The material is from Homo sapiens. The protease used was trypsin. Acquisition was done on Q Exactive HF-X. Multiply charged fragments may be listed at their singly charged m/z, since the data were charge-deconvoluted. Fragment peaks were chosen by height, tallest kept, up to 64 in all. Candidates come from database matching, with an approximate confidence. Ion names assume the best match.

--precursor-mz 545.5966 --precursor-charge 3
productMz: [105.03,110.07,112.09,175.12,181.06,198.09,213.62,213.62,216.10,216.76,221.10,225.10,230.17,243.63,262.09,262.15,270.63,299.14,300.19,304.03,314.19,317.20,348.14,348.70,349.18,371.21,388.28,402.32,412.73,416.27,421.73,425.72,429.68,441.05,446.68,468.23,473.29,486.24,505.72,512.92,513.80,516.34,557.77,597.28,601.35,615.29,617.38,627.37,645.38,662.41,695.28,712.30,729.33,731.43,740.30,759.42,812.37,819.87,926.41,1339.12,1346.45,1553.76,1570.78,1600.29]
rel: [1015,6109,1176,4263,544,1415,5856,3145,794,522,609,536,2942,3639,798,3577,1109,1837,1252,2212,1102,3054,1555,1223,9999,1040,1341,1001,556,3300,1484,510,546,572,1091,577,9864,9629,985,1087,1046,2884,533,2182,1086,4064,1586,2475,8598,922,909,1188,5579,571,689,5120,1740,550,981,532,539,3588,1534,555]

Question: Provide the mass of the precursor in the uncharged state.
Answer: Applying (m/z − 1.00728) × 3 yields 1633.768 Da.

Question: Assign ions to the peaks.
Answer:
mz,ion
175.12,y1 +R
262.15,y2 +S
349.18,y3 +S
486.24,y4 +H
243.63,y4^2
615.29,y5 +E
729.33,y6 +N
317.20,b1 +(tmt)-S
416.27,b2 +V
473.29,b3 +G
645.38,b5 +AT
759.42,b6 +N
468.23,y4-18
597.28,y5-18
299.14,y5-18^2
712.30,y6-17
812.37,y7-64
429.68,y7-18^2
926.41,y8-64
627.37,b5-18
388.28,a2
617.38,a5
731.43,a6
198.09,int(TN-18)
216.10,int(TN)
225.10,int(HS)
262.09,int(NM(ox))
110.07,imm. H
112.09,imm. R-17
230.17,intact tag

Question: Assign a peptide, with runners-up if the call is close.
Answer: {"(tmt)-SVGATNM(ox)NEHSSR": "99%"}

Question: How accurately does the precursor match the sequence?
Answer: The expected m/z is 545.5967, making the error -0.1 ppm.

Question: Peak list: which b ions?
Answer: b1, b2, b3, b5 and b6.

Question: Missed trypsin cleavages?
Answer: No site was missed.